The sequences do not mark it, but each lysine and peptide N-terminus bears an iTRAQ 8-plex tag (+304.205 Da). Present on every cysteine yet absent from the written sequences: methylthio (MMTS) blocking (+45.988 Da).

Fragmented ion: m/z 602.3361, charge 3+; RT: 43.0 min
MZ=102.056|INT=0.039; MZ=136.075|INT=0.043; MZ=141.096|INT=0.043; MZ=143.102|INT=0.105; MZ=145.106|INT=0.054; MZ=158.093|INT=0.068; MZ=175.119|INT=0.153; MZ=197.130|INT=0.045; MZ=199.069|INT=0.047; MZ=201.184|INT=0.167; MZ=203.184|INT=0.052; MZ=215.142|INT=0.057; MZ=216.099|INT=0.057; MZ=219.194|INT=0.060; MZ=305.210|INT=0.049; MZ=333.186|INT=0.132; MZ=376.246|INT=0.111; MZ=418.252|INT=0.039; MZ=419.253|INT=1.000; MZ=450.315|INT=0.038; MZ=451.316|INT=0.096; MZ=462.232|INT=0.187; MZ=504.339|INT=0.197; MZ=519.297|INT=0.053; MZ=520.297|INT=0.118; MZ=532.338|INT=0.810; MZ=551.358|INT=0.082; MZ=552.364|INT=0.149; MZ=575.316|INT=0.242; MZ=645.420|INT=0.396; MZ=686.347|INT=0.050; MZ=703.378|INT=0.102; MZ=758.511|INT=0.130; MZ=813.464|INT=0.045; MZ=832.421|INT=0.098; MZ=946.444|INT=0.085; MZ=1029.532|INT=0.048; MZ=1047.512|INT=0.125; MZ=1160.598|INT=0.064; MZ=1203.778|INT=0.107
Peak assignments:
m/z 175.12: y1+
m/z 333.19: y3+
m/z 462.23: y4+
m/z 575.32: y5+
m/z 703.38: y6+
m/z 832.42: y7+
m/z 946.44: y8+
m/z 1047.51: y9+
m/z 1160.60: y10+
m/z 419.25: b1+
m/z 532.34: b2+
m/z 645.42: b3+
m/z 758.51: b4+
m/z 158.09: y1-NH3+
m/z 686.35: y6-NH3+
m/z 504.34: a2+
m/z 197.13: internal LT-H2O
m/z 215.14: internal LT
m/z 216.10: internal TN
m/z 102.06: imm E
Peptide: NILLTNEQLESAR, 90%
PTMs: only the fixed ones; Share of listed intensity explained: 73%; Protein's organism: Homo sapiens; Residues whose order the peaks leave open: S11-A12

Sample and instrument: In terms of species, the sample is from Homo sapiens. The sample: strain: Calu-3; material: cells. Enzymatic digestion was performed using trypsin. Acquisition was done on TripleTOF 5600.